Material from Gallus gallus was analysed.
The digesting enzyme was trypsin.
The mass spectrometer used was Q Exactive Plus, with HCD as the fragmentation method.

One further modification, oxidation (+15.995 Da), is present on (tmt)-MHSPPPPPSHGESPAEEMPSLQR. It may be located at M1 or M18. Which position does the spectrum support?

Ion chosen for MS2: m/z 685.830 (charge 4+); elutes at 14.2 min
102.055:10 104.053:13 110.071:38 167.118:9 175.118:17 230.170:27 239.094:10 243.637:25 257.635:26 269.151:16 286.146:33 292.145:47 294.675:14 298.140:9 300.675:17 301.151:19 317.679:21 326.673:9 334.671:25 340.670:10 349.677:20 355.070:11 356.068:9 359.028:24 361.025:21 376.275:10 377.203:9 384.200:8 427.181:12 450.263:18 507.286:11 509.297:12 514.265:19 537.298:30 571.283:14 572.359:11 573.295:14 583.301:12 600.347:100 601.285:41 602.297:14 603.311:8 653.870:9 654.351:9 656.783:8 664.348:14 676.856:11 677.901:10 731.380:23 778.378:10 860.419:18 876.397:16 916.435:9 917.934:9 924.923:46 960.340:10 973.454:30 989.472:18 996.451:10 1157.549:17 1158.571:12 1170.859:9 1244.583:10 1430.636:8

Site = M1; peptide = (tmt)-M(ox)HSPPPPPSHGESPAEEMPSLQR. b(3) at 601.285, y(17) 2+ at 924.923 and y(18) 2+ at 973.454 will fit M1 but will not fit M18.

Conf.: 0.99
Fragment matches: [(102.055, "imm(E)"), (104.053, "imm(M)"), (110.071, "imm(H)"), (175.118, "y(1)"), (230.170, "cleaved tag"), (243.637, "y(4)-NH3 2+"), (257.635, "b(2) 2+"), (286.146, "y(2)-NH3"), (292.145, "b(3)-H2O 2+"), (298.140, "int(PAE)"), (300.675, "y(5) 2+"), (301.151, "b(3) 2+"), (340.670, "b(4)-H2O 2+"), (349.677, "b(4) 2+"), (377.203, "b(1)"), (427.181, "int(PAEE)"), (450.263, "b(2)-CH4SO"), (514.265, "b(2)"), (537.298, "b(3)-CH4SO"), (573.295, "a(3)"), (600.347, "y(5)"), (601.285, "b(3)"), (731.380, "y(6)"), (860.419, "y(7)"), (876.397, "y(16) 2+"), (924.923, "y(17) 2+"), (973.454, "y(18) 2+"), (989.472, "y(8)"), (996.451, "b(17)-H2O 2+"), (1157.549, "y(10)"), (1244.583, "y(11)"), (1430.636, "y(13)")]